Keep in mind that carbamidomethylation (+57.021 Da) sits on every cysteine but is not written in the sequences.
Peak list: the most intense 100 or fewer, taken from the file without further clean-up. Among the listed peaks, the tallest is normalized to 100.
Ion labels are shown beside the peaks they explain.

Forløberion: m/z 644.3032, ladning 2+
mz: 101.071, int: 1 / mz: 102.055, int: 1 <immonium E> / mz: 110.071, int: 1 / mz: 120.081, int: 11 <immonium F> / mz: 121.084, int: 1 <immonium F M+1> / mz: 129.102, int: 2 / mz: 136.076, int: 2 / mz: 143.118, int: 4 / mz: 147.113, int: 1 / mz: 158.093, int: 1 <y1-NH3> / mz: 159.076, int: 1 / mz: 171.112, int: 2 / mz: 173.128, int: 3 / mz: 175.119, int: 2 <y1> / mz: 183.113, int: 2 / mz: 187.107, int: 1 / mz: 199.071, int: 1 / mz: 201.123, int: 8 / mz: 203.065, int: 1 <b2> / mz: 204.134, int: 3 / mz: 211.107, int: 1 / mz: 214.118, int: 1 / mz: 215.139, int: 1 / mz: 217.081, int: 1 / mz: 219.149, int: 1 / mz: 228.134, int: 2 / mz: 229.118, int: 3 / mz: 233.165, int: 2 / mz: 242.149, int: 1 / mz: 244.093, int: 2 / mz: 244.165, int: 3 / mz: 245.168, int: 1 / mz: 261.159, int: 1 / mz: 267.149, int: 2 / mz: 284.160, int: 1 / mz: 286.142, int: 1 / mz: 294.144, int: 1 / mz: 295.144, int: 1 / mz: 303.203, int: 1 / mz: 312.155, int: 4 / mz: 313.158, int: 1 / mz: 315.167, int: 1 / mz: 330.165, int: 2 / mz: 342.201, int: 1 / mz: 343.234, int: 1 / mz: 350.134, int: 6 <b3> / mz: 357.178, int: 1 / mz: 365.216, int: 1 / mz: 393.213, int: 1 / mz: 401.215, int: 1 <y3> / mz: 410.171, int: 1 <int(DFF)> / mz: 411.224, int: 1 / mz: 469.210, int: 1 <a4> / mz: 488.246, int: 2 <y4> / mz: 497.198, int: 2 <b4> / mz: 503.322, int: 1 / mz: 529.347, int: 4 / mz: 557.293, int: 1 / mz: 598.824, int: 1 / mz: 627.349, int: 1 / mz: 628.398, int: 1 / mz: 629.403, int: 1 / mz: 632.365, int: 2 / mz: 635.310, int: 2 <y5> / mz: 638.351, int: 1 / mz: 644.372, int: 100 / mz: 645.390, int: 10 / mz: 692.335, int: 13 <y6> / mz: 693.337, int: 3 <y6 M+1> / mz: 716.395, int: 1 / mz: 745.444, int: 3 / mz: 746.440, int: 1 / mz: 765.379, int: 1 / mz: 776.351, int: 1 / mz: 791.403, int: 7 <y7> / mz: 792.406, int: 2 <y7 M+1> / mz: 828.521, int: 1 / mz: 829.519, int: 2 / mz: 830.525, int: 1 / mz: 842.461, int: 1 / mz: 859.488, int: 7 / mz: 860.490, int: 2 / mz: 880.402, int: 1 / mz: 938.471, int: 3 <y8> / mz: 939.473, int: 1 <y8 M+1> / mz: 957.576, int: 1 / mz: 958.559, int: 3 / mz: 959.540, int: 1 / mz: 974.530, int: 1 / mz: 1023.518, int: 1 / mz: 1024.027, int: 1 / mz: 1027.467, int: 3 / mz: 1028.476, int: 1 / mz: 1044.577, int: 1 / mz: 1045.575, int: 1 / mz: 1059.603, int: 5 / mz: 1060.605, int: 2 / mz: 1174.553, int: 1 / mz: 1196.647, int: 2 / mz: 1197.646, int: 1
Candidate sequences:
1) SDFFVGFSPER [99%]
Mods: none; Calculated mass: 1286.5932 Da; Explained intensity: 20%; Bond coverage: 8 of 10; Precursor neutral mass: 1286.592 Da; Order taken from the database: S1-D2, P9-E10
Probably co-isolated: EVTVNLESLVGK, 2+, precursor 644.36. Ions: 147.113 [y1], 204.134 [y2], 229.118 [b2], 303.203 [y3], 330.165 [b3], 503.322 [y5], 632.365 [y6], 745.444 [y7], 859.488 [y8], 958.559 [y9], 1059.603 [y10]

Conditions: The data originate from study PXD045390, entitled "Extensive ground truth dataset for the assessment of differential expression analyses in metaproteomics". For digestion, trypsin was used. The measurements used Orbitrap Exploris 480 as the mass spectrometer and HCD for fragmentation.